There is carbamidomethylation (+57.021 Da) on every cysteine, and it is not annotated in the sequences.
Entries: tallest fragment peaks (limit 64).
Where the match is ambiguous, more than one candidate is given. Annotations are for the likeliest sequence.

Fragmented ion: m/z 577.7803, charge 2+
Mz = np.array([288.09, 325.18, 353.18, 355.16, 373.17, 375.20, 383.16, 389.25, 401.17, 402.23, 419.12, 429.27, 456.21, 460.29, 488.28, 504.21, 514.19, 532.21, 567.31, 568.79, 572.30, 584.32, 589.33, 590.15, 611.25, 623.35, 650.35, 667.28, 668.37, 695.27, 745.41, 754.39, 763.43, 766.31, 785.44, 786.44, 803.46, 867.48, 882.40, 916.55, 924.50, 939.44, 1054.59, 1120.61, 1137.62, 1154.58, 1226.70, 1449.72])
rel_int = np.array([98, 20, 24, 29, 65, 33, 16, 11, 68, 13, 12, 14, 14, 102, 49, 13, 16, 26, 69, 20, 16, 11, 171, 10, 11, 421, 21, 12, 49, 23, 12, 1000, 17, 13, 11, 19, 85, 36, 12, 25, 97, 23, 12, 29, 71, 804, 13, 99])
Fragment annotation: 389.25 is y2 +K[hydroxyisobutyryl]R; 460.29 is y3 +A; 623.35 is y4 +Y; 754.39 is y5 +M; 867.48 is y6 +I; 924.50 is y7 +G; 288.09 is b3 +DDG; 401.17 is b4 +I; 695.27 is b6 +MY; 766.31 is b7 +A; 383.16 is b4-H2O; 373.17 is a4
Peptide: DDGIMYAK[hydroxyisobutyryl]R
Match probability: 90%
Competing matches: none found
Calculated monoisotopic mass: 1153.5438 Da
Share of listed intensity explained: 51%
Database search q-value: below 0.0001
Measured neutral mass: 1153.546 Da
Order not fixed by the main ion series: K8-R9

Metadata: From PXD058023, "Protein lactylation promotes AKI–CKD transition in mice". The sample was sourced from Mus musculus. The sample: material: kidney. Enzyme: trypsin. Tandem mass spectra were obtained on timsTOF Pro. Processing: isotope clusters collapsed and converted to charge 1; other peaks left as measured.